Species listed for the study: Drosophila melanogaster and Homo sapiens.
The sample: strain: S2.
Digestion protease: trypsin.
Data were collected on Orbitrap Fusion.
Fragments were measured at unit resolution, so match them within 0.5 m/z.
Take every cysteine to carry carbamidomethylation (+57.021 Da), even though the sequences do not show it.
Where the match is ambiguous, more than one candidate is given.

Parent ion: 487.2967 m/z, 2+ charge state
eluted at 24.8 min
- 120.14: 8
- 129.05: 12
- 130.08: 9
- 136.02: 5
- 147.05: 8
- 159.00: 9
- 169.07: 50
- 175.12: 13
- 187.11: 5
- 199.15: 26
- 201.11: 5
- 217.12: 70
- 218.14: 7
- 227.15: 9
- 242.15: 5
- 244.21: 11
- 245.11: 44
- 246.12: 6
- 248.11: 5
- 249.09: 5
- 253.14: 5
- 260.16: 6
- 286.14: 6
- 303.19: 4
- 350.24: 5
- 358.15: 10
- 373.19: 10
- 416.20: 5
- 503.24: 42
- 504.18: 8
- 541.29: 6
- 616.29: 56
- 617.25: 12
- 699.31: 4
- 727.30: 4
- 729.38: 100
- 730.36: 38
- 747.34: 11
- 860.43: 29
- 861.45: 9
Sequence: IMLLSLQR
Estimated confidence: 99%
Modified residues: none
Chemical formula: C43H80N12O11S
Calculated monoisotopic mass: 972.5790 Da
Neutral mass: 972.579 Da
Fragment assignments:
m/z 729.38: y6
m/z 217.12: a2
m/z 616.29: y5
m/z 245.11: b2
m/z 503.24: y4
m/z 730.36: y6 13C
m/z 860.43: y7
m/z 175.12: y1
m/z 617.25: y5 13C
m/z 358.15: b3
m/z 227.15: b2-H2O
m/z 861.45: y7 13C
m/z 504.18: y4 13C
m/z 286.14: y2-NH3
m/z 541.29: b5-NH3
m/z 416.20: y3
m/z 303.19: y2